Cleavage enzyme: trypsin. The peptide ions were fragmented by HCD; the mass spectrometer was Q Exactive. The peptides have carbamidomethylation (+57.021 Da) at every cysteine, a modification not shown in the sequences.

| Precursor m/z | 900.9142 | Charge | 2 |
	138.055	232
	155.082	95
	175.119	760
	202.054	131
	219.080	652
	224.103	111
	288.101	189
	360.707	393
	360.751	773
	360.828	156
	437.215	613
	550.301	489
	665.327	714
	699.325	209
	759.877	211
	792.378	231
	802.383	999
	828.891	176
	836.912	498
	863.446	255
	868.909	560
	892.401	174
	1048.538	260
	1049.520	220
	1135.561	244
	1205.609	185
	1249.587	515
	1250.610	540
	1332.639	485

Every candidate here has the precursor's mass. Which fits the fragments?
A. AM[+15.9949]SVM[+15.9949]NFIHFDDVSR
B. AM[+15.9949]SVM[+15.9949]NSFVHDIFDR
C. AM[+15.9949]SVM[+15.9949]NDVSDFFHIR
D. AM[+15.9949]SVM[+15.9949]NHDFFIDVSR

B - AM[+15.9949]SVM[+15.9949]NSFVHDIFDR.

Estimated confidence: near certain
Peak labels: 155.082 b2-CH4SO, 175.119 y1, 219.080 b2, 288.101 b3-H2O, 437.215 y3, 550.301 y4, 665.327 y5, 802.383 y6, 868.909 precursor-CH4SO^2, 892.401 precursor-NH3^2, 1048.538 y8, 1135.561 y9, 1249.587 y10, 1332.639 y11-CH4SO